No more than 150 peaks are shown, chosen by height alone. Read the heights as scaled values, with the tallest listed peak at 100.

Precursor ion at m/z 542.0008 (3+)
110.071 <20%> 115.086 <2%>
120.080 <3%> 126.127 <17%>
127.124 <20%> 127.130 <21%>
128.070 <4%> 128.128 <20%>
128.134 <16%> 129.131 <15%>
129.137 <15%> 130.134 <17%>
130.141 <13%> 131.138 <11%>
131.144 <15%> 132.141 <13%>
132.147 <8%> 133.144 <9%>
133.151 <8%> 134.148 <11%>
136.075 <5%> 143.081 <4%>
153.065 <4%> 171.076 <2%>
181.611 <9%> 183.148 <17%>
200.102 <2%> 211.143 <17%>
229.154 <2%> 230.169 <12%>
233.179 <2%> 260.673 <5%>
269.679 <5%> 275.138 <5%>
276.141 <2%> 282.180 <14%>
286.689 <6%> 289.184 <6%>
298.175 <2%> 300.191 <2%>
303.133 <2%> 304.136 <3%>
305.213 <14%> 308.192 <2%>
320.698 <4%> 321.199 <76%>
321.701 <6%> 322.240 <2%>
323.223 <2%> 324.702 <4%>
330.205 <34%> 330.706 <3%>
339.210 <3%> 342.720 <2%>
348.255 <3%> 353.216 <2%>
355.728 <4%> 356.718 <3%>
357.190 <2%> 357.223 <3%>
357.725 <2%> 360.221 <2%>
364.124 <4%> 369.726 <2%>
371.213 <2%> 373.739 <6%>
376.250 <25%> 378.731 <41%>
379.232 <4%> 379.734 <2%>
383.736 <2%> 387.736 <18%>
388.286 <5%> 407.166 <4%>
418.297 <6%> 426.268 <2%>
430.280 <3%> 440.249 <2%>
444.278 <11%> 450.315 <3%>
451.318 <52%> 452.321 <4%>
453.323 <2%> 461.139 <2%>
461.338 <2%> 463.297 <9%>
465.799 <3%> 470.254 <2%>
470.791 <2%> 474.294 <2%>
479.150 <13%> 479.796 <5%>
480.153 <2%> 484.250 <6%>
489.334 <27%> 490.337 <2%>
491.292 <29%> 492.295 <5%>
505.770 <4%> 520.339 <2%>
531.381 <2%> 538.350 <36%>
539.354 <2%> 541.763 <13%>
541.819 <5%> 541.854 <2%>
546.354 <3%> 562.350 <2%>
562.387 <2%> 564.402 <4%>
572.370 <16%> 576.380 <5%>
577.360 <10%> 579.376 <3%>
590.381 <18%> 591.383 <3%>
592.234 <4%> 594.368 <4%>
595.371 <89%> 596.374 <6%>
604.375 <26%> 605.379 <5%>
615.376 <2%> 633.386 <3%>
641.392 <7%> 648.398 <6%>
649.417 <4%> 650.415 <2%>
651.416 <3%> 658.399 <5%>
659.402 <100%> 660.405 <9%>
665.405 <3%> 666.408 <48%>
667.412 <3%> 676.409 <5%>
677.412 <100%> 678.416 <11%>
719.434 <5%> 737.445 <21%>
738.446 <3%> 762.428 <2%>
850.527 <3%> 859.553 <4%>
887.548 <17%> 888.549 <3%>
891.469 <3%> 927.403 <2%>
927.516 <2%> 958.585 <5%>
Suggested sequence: (tmtpro)-AITSPLAAGSK(tmtpro)
Chance of being right: 90%
Alternatives: n/a
Mods: a TMTpro tag on the N-terminus and a TMTpro tag on K11
Monoisotopic mass: 1622.9853 Da
Precursor mass error: -2.9 ppm
Backbone bonds with an ion: 10 of 10
Stretches of unproven order: none
Explained peaks: b4 (677.412), b4-H2O (659.402), y3 (595.371), y1 (451.318), y4 (666.408), y2 (538.350), b2 (489.334), b1 (376.250), y5 (737.445), reporter (127.130), reporter (128.128), reporter (127.124), b3 (590.381), b6 (887.548), int(PL-CO) (183.148), reporter (130.134), int(PL) (211.143), reporter (126.127), reporter (128.134), b3-H2O (572.370), reporter (129.131), reporter (129.137), reporter (131.144), whole tag (305.213), int(PLA) (282.180), reporter (130.141), reporter (132.141), reporter (131.138), b4 isotope (678.416), reporter (134.148), y3-H2O (577.360), reporter (133.144), b4-H2O isotope (660.405), reporter (132.147), reporter (133.151), y3 isotope (596.374), y3-H2O 2+ (289.184), y4-H2O (648.398), y2 2+ (269.679), y5-H2O (719.434), y2-H2O 2+ (260.673), b7 (958.585), a4 (649.417), a6 (859.553), y1 isotope (452.321), int(AA) (143.081), y4-H2O 2+ (324.702), y6 (850.527), y4 isotope (667.412), a1 (348.255), b3 isotope (591.383), b6 isotope (888.549), y5 isotope (738.446), a2 (461.338), y2 isotope (539.354), int(SPL) (298.175), y1 2nd isotope (453.323), y7 2+ (474.294), int(AA-CO) (115.086), int(PLAA) (353.216), y2-H2O (520.339), b2 isotope (490.337), a4 isotope (650.415), int(AAG) (200.102), y5-H2O 2+ (360.221), a3 (562.387)

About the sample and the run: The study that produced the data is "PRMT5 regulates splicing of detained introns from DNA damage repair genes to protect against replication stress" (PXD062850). Sample origin: Homo sapiens. Sample conditions: material: Merkel cell carcinoma cells. The digesting enzyme was trypsin. Precursors were fragmented using HCD; instrument: Orbitrap Eclipse.